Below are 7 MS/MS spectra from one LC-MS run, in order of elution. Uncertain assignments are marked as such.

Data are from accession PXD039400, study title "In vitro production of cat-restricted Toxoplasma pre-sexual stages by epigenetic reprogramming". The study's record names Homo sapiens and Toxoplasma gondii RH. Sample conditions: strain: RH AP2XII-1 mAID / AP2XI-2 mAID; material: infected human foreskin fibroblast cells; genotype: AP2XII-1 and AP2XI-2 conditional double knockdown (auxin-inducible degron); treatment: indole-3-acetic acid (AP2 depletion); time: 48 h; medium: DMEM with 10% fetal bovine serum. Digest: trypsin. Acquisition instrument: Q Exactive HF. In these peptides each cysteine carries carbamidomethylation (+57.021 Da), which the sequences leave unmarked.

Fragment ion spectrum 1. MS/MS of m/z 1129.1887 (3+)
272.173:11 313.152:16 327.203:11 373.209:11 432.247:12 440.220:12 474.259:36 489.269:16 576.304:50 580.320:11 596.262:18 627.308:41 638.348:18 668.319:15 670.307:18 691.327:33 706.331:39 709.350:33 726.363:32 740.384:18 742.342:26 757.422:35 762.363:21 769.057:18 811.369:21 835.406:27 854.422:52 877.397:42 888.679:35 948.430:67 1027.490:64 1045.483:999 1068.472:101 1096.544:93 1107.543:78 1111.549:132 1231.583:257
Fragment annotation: no assignments
Peptide: no peptide assigned

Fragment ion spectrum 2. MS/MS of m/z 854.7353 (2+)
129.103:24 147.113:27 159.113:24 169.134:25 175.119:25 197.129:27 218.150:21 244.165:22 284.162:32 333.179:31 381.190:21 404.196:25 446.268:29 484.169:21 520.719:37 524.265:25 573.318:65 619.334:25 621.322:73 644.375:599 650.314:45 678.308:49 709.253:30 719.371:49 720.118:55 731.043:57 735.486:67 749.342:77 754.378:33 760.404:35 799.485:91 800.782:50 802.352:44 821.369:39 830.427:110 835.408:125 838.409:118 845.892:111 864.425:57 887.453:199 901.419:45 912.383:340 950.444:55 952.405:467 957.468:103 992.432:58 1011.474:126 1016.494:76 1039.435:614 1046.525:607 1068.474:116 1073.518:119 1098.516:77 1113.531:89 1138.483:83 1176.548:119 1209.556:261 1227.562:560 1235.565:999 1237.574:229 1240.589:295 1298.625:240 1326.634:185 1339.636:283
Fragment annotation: no assignments
Peptide: no peptide assigned

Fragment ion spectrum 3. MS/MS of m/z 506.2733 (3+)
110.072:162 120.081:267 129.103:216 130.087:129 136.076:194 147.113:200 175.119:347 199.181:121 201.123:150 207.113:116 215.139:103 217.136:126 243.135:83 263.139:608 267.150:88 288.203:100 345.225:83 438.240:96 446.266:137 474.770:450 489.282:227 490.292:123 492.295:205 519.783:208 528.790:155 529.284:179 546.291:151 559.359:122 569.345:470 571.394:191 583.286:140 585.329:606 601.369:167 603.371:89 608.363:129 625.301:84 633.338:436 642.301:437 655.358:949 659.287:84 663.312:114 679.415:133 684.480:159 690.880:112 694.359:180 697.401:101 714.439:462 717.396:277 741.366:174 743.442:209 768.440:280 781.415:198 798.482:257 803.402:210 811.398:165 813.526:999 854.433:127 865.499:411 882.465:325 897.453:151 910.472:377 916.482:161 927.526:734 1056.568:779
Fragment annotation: y1 +K = 147.113, y7 = 798.482, y8 +E = 927.526, y9 +E = 1056.568, y9^2 = 528.790, y10^2 +L = 585.329, y1-H2O = 129.103, y1-NH3 = 130.087, y9-H2O^2 = 519.783, b8-CH4SO = 897.453
Peptide: M(ox)SLLEEELRGPVK
Certainty: 0.80
Alternatives: none of these, probability 0.20

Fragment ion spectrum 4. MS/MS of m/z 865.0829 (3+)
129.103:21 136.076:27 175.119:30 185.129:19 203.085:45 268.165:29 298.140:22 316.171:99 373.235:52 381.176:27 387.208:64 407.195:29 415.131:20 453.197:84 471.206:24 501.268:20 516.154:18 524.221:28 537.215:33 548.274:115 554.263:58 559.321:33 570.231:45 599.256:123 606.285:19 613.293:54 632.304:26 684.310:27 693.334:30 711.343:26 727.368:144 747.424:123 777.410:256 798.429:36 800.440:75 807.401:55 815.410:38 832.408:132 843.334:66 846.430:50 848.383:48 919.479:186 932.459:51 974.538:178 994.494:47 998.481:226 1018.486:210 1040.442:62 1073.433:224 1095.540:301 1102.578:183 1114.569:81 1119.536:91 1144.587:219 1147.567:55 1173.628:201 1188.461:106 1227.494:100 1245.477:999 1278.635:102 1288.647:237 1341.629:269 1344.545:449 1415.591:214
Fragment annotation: y1 +R = 175.119, y6 = 747.424, y8 +NI = 974.538, y10 +AQ = 1173.628, y11 +D = 1288.647, y14^2 +PPA = 777.410, b9 = 1040.442, y18-H2O^2 = 994.494, b5-H2O = 570.231
Peptide: QEMQAPPEEPPADAQNICTIVVR
Certainty: 0.55
Alternatives: none of these, probability 0.45

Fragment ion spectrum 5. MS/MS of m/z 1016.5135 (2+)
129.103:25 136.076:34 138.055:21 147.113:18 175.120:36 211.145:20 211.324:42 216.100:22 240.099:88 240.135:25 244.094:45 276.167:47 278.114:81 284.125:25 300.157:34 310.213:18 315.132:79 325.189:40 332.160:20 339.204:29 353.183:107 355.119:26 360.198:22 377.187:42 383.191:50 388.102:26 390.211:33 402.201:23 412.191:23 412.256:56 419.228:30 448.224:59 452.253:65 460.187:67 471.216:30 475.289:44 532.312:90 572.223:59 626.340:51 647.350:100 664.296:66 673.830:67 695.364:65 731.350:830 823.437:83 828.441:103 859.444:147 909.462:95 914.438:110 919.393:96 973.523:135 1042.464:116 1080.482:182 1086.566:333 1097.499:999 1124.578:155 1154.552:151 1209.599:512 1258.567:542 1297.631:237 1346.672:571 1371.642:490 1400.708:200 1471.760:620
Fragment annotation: no assignments
Peptide: unassigned

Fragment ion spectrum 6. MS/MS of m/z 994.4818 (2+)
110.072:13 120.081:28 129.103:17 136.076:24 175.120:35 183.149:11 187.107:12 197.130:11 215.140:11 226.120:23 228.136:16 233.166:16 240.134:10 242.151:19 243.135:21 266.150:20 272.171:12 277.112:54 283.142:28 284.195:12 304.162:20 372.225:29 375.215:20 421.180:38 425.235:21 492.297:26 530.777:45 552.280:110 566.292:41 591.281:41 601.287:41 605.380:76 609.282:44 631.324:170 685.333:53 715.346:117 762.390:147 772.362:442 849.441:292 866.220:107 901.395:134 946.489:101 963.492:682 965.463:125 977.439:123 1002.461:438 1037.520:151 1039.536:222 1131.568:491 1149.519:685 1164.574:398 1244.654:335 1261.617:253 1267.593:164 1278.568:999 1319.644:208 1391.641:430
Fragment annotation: no assignments
Peptide: no peptide assigned
Some peaks fit a peptide that may have been co-isolated: HAAIVLEDNPALEDTLEFTEGYTFER, charge 3, m/z 994.15; its peaks: y1 = 175.120, y2 = 304.162, b5 = 492.297, y4 = 552.280, b6 = 605.380, y6 = 772.362, b8 = 849.441, b9 = 963.492, y9 = 1149.519, y10 = 1278.568, y11 = 1391.641

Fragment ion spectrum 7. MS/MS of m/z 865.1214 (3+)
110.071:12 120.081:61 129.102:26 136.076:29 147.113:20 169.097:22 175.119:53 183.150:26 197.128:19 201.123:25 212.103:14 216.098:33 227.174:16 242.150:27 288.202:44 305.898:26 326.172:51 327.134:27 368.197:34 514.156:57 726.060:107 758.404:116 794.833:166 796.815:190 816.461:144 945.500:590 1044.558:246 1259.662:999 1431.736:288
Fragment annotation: y1 +R = 175.119, y2 +I = 288.202, y7 = 816.461, y8 +E = 945.500, y9 +V = 1044.558, y11 +TN = 1259.662, LS internal = 201.123, SQ internal = 216.098, LI internal = 227.174, QL internal = 242.150, imm. Y = 136.076
Peptide: YSSQLSQVQSLITNVESQLAEIR
Certainty: 0.90
Alternatives: none close
Mods: none; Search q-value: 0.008